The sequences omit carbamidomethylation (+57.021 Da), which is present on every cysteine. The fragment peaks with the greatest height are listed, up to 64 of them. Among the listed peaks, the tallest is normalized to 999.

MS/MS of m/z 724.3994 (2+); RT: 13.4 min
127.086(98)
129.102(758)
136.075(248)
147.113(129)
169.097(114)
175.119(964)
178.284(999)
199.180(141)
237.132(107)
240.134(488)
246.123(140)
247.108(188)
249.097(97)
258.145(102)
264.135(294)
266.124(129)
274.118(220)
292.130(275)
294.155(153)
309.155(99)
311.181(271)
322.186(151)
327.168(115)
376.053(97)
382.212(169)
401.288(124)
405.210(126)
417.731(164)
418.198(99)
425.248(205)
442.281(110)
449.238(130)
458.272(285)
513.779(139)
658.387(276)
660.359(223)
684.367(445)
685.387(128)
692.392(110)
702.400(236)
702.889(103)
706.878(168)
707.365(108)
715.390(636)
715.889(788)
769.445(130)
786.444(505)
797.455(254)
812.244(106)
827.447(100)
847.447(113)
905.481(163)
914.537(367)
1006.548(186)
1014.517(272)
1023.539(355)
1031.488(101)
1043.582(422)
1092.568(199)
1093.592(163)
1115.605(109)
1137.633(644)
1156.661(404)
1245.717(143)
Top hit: QYLEKQQELLR, firm
Mods: none | Molecular formula: C64H106N18O20 | Theoretical neutral mass: 1446.7831 Da | Precursor error: +0.8 ppm | Share of listed intensity explained: 38% | Source protein: Apoptotic chromatin condensation inducer in the nucleus (Acin1, Q9JIX8) | Location: 139-149 | Observed mass: 1446.784 Da
Ion assignments: y1 (175.119), y3 (401.288), y5 (658.387), y6 (786.444), y7 (914.537), y8 (1043.582), y9 (1156.661), y10 2+ (660.359), b2 (292.130), b3 (405.210), y8-NH3 2+ (513.779), b2-H2O (274.118), a2 (264.135), precursor-H2O 2+ (715.390), precursor-NH3 2+ (715.889), Y immonium (136.075)

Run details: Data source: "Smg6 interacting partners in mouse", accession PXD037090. The sample is from Mus musculus. Conditions of this sample: material: chromatoid body from testis; genotype: Smg6 germ-cell conditional knockout (Ngn3-Cre); extract: DDX4 immunoprecipitation (chromatoid body isolation). Protease for the digest: trypsin. Measured on LTQ Orbitrap Elite (HCD).